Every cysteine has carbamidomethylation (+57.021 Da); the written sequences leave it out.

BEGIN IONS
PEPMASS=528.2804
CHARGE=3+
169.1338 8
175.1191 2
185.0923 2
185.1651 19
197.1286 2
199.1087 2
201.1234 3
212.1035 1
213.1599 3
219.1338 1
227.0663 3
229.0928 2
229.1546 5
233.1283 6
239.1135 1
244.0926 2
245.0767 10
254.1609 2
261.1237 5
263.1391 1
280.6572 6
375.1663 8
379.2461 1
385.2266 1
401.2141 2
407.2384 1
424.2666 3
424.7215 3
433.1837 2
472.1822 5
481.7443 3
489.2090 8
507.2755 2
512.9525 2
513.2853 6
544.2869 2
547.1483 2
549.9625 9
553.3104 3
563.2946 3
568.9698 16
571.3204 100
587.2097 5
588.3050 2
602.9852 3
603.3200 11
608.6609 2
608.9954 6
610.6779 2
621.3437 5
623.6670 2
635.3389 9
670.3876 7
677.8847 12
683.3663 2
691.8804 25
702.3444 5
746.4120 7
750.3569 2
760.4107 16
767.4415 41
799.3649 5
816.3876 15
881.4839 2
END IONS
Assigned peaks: 571.3204 is y5, 670.3876 is y6, 767.4415 is y7, 881.4839 is y8, 213.1599 is b2, 588.3050 is b5, 702.3444 is b6, 816.3876 is b7, 553.3104 is y5-H2O, 799.3649 is b7-NH3, 185.1651 is a2, 169.1338 is int. PV-CO, 197.1286 is int. PV, 212.1035 is int. NP, 229.0928 is int. NN, 233.1283 is int. PY-CO, 254.1609 is int. PR, 261.1237 is int. PY, 375.1663 is int. PYN, 424.2666 is int. PRGL, 489.2090 is int. PYNN
Proposed peptide: IVDPYNNPVPRGLE, probability 0.90
Formula: C71H111N19O22
Calculated monoisotopic mass: 1581.8151 Da
Precursor mass error: +2.7 ppm
Protein's organism: Mus musculus
Residues whose order the peaks leave open: I1-V2, D3-Y5, P10-E14

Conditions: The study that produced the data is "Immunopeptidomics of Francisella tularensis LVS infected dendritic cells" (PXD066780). MHC-II (I-Ab) complexes were immunoprecipitated with Y-3P antibody, acid-eluted and cleaned by SCX and C18 solid-phase extraction. Bacterial pellets were lysed in SDC and digested with Lys-C/trypsin. Nano-LC C18 reversed phase with positive-mode HCD DDA on a Q Exactive. The spectra come from peptides that were not subjected to protease digestion. The mass spectrometer used for acquisition was Q Exactive.